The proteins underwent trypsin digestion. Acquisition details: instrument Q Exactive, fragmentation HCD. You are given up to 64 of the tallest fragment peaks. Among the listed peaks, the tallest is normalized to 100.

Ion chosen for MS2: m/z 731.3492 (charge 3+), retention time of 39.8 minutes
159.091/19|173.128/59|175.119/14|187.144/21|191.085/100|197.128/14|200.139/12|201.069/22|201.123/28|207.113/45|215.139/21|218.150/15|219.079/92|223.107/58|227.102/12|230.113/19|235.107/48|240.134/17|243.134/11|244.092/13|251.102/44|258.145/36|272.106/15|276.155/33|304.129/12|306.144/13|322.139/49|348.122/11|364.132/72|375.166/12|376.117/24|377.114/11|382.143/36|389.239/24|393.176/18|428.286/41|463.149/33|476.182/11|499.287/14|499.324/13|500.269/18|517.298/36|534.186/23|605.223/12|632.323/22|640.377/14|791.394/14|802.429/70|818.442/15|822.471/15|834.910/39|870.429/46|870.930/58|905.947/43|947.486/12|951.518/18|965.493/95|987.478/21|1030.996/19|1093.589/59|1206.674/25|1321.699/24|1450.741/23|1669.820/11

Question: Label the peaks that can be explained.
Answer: 276.155 = y2 | 389.239 = y3 | 517.298 = y4 | 632.323 = y5 | 802.429 = y7 | 965.493 = y8 | 1093.589 = y9 | 1206.674 = y10 | 1321.699 = y11 | 1450.741 = y12 | 791.394 = y13²⁺ | 834.910 = y14²⁺ | 870.429 = y15²⁺ | 905.947 = y16²⁺ | 987.478 = y17²⁺ | 1030.996 = y18²⁺ | 219.079 = b2 | 382.143 = b3 | 258.145 = y2-H2O | 499.287 = y4-H2O | 500.269 = y4-NH3 | 947.486 = y8-H2O | 201.069 = b2-H2O | 364.132 = b3-H2O | 191.085 = a2 | 207.113 = internal YA-CO | 215.139 = internal LE-CO | 223.107 = internal SY-CO | 230.113 = internal AAS | 235.107 = internal YA | 243.134 = internal LE | 244.092 = internal DQ | 251.102 = internal SY | 304.129 = internal SYA-H2O | 306.144 = internal YAA | 322.139 = internal SYA | 348.122 = internal SME | 376.117 = internal MED | 393.176 = internal SYAA | 463.149 = internal SMED | 870.930 = y15²⁺+i

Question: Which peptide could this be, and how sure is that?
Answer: MSYAASMEDIKYGLDQLEK
Conf.: 99%

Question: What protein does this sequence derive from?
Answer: Aminotransferase (COPRO5265_1194, B5Y9Q5, Coprothermobacter proteolyticus), residues 366 to 384.

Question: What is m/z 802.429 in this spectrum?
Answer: The signal at m/z 802.429 is annotated y7: the last 7 residues (GLDQLEK), charge 1+.

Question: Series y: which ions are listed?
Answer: y2, y3, y4, y5, y7, y8, y9, y10, y11, y12, y13, y14, y15, y16, y17 and y18.